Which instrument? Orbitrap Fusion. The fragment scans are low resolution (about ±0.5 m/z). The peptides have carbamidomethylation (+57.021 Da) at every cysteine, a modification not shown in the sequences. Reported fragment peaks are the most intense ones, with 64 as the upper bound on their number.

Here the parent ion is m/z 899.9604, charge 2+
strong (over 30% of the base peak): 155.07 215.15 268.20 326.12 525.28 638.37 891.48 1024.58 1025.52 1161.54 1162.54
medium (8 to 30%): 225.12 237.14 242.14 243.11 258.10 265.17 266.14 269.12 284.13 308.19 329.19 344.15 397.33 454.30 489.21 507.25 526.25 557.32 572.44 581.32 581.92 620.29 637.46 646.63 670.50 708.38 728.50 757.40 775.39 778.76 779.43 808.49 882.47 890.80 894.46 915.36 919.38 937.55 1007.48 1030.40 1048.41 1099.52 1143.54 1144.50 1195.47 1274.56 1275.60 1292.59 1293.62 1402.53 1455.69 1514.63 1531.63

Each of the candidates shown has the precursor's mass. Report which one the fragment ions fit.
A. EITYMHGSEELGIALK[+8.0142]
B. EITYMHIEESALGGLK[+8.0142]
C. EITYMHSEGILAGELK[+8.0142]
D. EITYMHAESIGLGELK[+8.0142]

C, sequence EITYMHSEGILAGELK[+8.0142]. b and y ion matches: 18 for A, 16 for B, 25 for C and 19 for D.

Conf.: 99%
Assigned peaks: [(155.07, "y1"), (215.15, "a2"), (225.12, "b2-18"), (243.11, "b2"), (268.20, "y2"), (326.12, "b3-18"), (344.15, "b3"), (397.33, "y3"), (454.30, "y4"), (489.21, "b4-18"), (507.25, "b4"), (525.28, "y5"), (526.25, "y5 isotope"), (572.44, "y11-18^2+ or b10-18^2+"), (581.32, "y11^2+ or b10^2+"), (620.29, "b5-18"), (638.37, "y6"), (728.50, "y13^2+"), (757.40, "b6-18"), (775.39, "b6"), (808.49, "y8"), (890.80, "precursor-18^2+"), (937.55, "y9"), (1007.48, "y10-17"), (1024.58, "y10"), (1025.52, "y10 isotope"), (1030.40, "b9-18"), (1048.41, "b9"), (1143.54, "b10-18"), (1144.50, "b10-18 isotope"), (1161.54, "y11 or b10"), (1274.56, "b11"), (1292.59, "y12"), (1293.62, "y12 isotope"), (1402.53, "b13"), (1455.69, "y13"), (1531.63, "b14")]